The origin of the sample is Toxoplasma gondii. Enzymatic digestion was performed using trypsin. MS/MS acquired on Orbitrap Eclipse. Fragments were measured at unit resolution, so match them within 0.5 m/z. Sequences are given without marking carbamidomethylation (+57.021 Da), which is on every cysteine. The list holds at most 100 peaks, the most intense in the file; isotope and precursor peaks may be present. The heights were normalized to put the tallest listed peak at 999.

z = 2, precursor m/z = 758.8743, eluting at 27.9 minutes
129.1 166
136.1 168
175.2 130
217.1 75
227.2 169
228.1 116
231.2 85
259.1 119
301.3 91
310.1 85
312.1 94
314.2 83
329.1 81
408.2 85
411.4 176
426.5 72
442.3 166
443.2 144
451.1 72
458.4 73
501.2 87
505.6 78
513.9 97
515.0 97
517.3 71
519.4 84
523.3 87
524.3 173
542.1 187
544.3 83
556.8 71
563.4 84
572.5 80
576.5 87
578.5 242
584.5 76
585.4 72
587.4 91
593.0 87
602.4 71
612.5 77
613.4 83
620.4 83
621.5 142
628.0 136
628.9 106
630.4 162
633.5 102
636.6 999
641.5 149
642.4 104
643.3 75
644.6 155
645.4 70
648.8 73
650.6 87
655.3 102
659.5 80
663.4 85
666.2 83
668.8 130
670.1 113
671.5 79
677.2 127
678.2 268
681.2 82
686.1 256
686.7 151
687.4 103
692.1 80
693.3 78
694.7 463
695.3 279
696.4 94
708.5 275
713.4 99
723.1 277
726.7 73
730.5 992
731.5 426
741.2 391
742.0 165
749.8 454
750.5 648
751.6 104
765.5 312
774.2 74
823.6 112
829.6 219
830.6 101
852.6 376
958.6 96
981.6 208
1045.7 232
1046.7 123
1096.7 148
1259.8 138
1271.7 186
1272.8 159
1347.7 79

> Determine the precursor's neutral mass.
It is 1515.734 Da, since (m/z − 1.00728) × 2 gives that value.

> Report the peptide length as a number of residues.
14 amino acid residues.

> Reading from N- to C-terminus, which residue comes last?
Lysine, i.e. K.

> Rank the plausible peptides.
GSTPESEVPGSWRK
Reliability: 0.99

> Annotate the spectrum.
y4+ 576.5 | y5+ 633.5 | y11++ 636.6 | y6-NH3+ 713.4 | y6+ 730.5 | y6+ isotope 731.5 | p-H2O++ 749.8 | y7+ 829.6 | y7+ isotope 830.6 | y8+ 958.6 | y9+ 1045.7 | y9+ isotope 1046.7 | y11+ 1271.7 | y11+ isotope 1272.8

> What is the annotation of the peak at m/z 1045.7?
The ion y9+ accounts for m/z 1045.7: the last 9 residues (SEVPGSWRK), charge 1+.